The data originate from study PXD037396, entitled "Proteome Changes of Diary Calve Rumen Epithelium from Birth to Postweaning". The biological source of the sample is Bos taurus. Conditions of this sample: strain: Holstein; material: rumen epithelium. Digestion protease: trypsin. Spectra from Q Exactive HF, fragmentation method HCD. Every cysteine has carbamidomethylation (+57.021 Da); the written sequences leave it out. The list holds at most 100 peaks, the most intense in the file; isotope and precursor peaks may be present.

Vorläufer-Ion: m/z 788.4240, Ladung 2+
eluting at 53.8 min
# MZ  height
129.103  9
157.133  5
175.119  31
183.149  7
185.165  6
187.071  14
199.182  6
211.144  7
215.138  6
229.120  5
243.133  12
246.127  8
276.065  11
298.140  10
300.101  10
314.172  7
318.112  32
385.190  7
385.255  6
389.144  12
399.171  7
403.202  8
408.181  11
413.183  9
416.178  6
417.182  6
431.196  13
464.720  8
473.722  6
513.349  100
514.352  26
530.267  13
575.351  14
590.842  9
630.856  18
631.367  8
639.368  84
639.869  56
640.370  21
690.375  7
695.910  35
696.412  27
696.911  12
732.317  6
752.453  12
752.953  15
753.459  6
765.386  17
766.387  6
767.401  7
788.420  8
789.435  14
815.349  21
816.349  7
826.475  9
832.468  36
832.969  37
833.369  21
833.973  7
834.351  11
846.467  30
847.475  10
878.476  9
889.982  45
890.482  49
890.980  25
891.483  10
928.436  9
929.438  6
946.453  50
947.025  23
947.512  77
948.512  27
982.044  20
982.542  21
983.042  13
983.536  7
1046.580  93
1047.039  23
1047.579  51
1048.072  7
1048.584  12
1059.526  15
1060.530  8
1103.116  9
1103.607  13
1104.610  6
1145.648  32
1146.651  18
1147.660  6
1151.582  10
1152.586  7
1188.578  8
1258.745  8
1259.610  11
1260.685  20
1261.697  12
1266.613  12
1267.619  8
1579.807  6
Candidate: EGMLVVTGVDLLSSR
Confidence in the match: confident, 99%
Could also be: none
Modifications: none
Elemental formula: C67H118N18O23S
Monoisotopic mass: 1574.8338 Da
Precursor error: -0.2 ppm
Cleavages seen: 9 of 14
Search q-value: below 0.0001
Species: Bos taurus
Observed mass: 1574.833 Da
Residues the ladder does not order: E1-G2, G8-V9, L11-S14
Identified fragments: y10 1046.580 | y9 947.512 | y10 13C 1047.579 | b3 318.112 | y11 1145.648 | y1 175.119 | y8 846.467 | y9 13C 948.512 | y11 13C 1146.651 | y5 575.351 | b2 187.071 | b4 431.196 | b5 530.267 | y10 13C2 1048.584 | y8 13C 847.475 | b3-H2O 300.101 | b4-H2O 413.183 | prec^2 788.420 | y12 1258.745 | a4 403.202 | y6 690.375 | y11 13C2 1147.660